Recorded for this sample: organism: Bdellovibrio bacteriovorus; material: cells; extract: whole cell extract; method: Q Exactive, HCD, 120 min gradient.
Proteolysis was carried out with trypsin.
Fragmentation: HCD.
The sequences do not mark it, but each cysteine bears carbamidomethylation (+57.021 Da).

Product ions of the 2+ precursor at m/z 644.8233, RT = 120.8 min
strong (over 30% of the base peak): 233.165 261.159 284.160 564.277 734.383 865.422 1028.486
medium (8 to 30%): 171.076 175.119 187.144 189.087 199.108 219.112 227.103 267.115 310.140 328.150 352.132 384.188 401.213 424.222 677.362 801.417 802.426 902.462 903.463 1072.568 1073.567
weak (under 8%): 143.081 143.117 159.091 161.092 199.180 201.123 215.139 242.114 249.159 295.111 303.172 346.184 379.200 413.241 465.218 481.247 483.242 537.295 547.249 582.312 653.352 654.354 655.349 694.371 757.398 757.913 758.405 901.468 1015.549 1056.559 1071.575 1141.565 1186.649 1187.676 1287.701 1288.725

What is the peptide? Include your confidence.
FLYMGLYPER, probability 99%

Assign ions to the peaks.
175.119 → y1
199.108 → int. PE-CO
227.103 → int. PE
233.165 → a2
261.159 → b2
267.115 → int. YM-CO
295.111 → int. YM
352.132 → int. YMG
384.188 → y3-NH3
401.213 → y3
424.222 → b3
465.218 → int. LYMG
547.249 → y4-NH3
564.277 → y4
677.362 → y5
734.383 → y6
865.422 → y7
1028.486 → y8
1141.565 → y9

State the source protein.
Arginine N-succinyltransferase (B9G79_17640, A0A1Z3NCS0, Bdellovibrio bacteriovorus), residues 147 to 156.

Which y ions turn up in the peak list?
y1, y3, y4, y5, y6, y7, y8 and y9.

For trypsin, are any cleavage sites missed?
The peptide contains none.

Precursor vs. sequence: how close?
The theoretical m/z is 644.8234, which gives an error of -0.1 ppm.